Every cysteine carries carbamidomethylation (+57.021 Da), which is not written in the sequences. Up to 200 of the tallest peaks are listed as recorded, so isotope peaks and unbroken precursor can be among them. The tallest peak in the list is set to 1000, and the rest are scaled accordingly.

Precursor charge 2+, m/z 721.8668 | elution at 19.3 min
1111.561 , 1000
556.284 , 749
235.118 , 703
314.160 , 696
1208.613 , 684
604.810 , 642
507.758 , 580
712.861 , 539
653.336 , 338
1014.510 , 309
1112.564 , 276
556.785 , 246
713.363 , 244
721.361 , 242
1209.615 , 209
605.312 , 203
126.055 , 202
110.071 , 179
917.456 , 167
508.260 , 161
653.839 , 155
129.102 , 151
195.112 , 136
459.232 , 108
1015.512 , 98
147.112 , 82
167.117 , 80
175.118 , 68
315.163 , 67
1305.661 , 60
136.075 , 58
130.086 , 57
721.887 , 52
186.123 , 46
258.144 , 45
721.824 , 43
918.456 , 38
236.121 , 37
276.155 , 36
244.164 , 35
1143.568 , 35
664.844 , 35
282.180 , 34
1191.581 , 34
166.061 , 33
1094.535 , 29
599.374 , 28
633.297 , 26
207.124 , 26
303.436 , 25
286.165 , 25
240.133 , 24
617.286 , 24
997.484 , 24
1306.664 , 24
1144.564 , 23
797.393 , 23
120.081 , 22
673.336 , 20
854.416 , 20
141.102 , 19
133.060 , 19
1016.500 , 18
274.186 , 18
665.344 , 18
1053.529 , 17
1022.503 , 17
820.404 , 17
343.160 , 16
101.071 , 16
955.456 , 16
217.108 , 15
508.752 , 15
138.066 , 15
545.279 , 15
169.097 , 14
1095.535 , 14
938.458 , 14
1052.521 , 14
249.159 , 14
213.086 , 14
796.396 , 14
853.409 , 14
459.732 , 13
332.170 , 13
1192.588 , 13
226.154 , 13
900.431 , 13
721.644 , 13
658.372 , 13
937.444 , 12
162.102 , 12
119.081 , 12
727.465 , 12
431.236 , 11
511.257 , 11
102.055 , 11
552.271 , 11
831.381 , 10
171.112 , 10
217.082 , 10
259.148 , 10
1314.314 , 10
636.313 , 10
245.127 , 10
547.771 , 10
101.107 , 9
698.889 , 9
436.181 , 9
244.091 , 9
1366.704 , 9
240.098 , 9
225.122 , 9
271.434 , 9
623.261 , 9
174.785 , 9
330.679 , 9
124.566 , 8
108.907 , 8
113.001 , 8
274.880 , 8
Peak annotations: 101.071 Q immonium, 110.071 H immonium, 120.081 F immonium, 167.117 int. PP-CO, 175.118 y1, 195.112 int. PP, 207.124 a2, 217.108 b2-H2O, 235.118 b2, 236.121 b2+i, 245.127 int. PF, 314.160 b3-H2O, 315.163 b3-H2O+i, 332.170 b3, 431.236 y3, 459.232 y7²⁺, 459.732 y7²⁺+i, 507.758 y8²⁺, 508.260 y8²⁺+i, 545.279 y4, 547.771 y9-NH3²⁺, 556.284 y9²⁺, 556.785 y9²⁺+i, 604.810 y10²⁺, 605.312 y10²⁺+i, 653.336 y11²⁺, 653.839 y11²⁺+i, 673.336 y5, 712.861 precursor-H2O²⁺, 713.363 precursor-H2O²⁺+i, 820.404 y6, 900.431 y7-NH3, 917.456 y7, 918.456 y7+i, 997.484 y8-NH3, 1014.510 y8, 1015.512 y8+i, 1094.535 y9-NH3, 1095.535 y9-NH3+i, 1111.561 y9, 1112.564 y9+i, 1191.581 y10-NH3, 1192.588 y10-NH3+i, 1208.613 y10, 1209.615 y10+i, 1305.661 y11, 1306.664 y11+i
Putative peptide: HPPPPPFQNQQR
Confidence: 0.99
Monoisotopic mass: 1441.7215 Da; Bond coverage: 10 of 11; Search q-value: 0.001; Neutral mass: 1441.719 Da; Stretches of unproven order: none

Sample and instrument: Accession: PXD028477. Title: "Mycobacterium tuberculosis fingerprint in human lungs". Species listed for the study: Homo sapiens and Mycobacterium tuberculosis H37Rv. Sample conditions: material: exhaled breath condensate; extract: total protein, trypsin digest. Proteins were proteolysed with trypsin. Source instrument: Q Exactive HF-X.